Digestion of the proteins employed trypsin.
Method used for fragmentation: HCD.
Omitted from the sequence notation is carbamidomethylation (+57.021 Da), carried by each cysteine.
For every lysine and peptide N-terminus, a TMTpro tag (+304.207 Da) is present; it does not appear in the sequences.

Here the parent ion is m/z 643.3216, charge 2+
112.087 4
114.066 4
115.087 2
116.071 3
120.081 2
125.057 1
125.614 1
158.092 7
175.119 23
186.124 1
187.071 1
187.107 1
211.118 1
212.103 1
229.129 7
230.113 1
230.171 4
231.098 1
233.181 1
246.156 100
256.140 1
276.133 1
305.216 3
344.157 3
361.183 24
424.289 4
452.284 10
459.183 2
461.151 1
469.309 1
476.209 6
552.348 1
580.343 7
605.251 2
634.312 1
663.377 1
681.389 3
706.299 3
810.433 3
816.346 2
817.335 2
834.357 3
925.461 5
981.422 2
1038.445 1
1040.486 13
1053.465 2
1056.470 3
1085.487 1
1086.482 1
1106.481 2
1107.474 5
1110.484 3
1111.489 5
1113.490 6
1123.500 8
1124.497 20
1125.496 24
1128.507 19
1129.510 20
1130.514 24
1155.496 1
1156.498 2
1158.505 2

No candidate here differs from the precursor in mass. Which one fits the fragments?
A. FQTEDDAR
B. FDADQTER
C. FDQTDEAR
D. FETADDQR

Best fit: A

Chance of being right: 0.99
Labelled peaks: 112.087 [imm. R-NH3], 120.081 [imm. F], 158.092 [y1-NH3], 175.119 [y1], 187.071 [internal DA], 212.103 [internal QT-H2O], 229.129 [y2-NH3], 230.113 [internal QT], 231.098 [internal TE], 246.156 [y2], 305.216 [intact tag], 344.157 [y3-NH3], 361.183 [y3], 424.289 [a1], 452.284 [b1], 459.183 [y4-NH3], 461.151 [internal TEDD], 476.209 [y4], 552.348 [a2], 580.343 [b2], 605.251 [y5], 634.312 [precursor-H2O 2+], 663.377 [b3-H2O], 681.389 [b3], 706.299 [y6], 810.433 [b4], 816.346 [y7-H2O], 817.335 [y7-NH3], 834.357 [y7], 925.461 [b5], 1040.486 [b6]